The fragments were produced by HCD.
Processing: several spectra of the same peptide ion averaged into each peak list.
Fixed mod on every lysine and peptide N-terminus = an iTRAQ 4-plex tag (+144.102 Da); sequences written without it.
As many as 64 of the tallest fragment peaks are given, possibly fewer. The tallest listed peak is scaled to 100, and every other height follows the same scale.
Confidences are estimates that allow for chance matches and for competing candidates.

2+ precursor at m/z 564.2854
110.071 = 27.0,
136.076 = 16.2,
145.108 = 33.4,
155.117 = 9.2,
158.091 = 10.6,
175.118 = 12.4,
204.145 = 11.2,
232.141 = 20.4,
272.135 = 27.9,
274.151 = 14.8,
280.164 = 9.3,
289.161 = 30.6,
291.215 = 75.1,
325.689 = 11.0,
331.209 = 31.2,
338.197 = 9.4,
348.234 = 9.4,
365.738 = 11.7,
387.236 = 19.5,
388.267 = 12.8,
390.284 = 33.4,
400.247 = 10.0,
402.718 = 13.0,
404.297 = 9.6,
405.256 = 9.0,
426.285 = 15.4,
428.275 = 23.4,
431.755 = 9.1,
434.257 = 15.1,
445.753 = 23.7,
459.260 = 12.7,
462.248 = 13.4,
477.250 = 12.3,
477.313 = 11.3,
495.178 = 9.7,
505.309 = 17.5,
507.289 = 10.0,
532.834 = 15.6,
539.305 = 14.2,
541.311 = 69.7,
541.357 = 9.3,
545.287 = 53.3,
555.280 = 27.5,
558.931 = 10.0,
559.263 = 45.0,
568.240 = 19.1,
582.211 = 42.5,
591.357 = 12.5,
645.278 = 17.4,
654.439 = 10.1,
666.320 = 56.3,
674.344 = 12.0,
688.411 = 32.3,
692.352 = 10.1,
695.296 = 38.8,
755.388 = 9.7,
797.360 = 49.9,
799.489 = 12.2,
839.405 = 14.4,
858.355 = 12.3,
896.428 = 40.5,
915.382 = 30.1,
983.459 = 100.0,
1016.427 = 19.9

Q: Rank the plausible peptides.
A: SVMTFENR (very strong)

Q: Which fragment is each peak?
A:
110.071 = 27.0 unknown,
136.076 = 16.2 unknown,
145.108 = 33.4 intact tag,
155.117 = 9.2 unknown,
158.091 = 10.6 y1-NH3,
175.118 = 12.4 y1,
204.145 = 11.2 a1,
232.141 = 20.4 b1,
272.135 = 27.9 y2-NH3,
274.151 = 14.8 unknown,
280.164 = 9.3 unknown,
289.161 = 30.6 y2,
291.215 = 75.1 unknown,
325.689 = 11.0 unknown,
331.209 = 31.2 b2,
338.197 = 9.4 unknown,
348.234 = 9.4 unknown,
365.738 = 11.7 unknown,
387.236 = 19.5 unknown,
388.267 = 12.8 unknown,
390.284 = 33.4 unknown,
400.247 = 10.0 unknown,
402.718 = 13.0 unknown,
404.297 = 9.6 unknown,
405.256 = 9.0 unknown,
426.285 = 15.4 unknown,
428.275 = 23.4 unknown,
431.755 = 9.1 unknown,
434.257 = 15.1 a3,
445.753 = 23.7 unknown,
459.260 = 12.7 unknown,
462.248 = 13.4 b3,
477.250 = 12.3 unknown,
477.313 = 11.3 unknown,
495.178 = 9.7 unknown,
505.309 = 17.5 unknown,
507.289 = 10.0 unknown,
532.834 = 15.6 unknown,
539.305 = 14.2 unknown,
541.311 = 69.7 unknown,
541.357 = 9.3 unknown,
545.287 = 53.3 b4-H2O,
555.280 = 27.5 p-H2O²⁺,
558.931 = 10.0 unknown,
559.263 = 45.0 unknown,
568.240 = 19.1 unknown,
582.211 = 42.5 unknown,
591.357 = 12.5 unknown,
645.278 = 17.4 unknown,
654.439 = 10.1 unknown,
666.320 = 56.3 y5,
674.344 = 12.0 unknown,
688.411 = 32.3 unknown,
692.352 = 10.1 b5-H2O,
695.296 = 38.8 unknown,
755.388 = 9.7 unknown,
797.360 = 49.9 y6,
799.489 = 12.2 unknown,
839.405 = 14.4 b6,
858.355 = 12.3 unknown,
896.428 = 40.5 y7,
915.382 = 30.1 unknown,
983.459 = 100.0 unknown,
1016.427 = 19.9 unknown

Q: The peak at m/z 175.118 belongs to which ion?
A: The peak at m/z 175.118 belongs to y1, i.e. the last residue (R), charge 1+.